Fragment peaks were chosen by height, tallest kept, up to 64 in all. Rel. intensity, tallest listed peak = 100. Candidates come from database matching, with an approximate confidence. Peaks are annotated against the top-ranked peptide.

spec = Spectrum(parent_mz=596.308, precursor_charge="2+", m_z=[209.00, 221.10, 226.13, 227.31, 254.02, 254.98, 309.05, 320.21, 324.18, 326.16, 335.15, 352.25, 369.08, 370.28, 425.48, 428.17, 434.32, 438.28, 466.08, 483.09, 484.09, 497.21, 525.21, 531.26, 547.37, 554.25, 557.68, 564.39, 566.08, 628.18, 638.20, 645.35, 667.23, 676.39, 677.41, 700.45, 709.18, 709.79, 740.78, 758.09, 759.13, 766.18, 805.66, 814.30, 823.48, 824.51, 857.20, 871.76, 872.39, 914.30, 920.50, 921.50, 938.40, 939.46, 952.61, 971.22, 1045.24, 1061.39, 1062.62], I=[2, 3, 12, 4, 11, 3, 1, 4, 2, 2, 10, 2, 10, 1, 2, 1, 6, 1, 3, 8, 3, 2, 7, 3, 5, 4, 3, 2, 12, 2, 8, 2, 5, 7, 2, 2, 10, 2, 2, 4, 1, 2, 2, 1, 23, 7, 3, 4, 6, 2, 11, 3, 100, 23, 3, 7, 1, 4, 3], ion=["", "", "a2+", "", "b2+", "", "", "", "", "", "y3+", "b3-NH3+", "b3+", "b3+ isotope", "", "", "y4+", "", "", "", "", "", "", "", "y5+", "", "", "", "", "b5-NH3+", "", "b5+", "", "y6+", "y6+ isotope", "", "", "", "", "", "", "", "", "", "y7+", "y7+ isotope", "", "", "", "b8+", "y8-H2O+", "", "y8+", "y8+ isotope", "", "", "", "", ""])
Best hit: (+26)-NIDFEIVGMK
ID confidence: 0.75
Close rivals: none

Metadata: Species sampled: Bacillus subtilis subsp. subtilis str. 168. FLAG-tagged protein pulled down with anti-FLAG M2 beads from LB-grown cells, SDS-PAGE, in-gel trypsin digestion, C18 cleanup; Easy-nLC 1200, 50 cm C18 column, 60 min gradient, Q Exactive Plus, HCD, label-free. The protease used was trypsin. Analysis was carried out on Q Exactive Plus. Fragment m/z values are accurate only to about 0.5.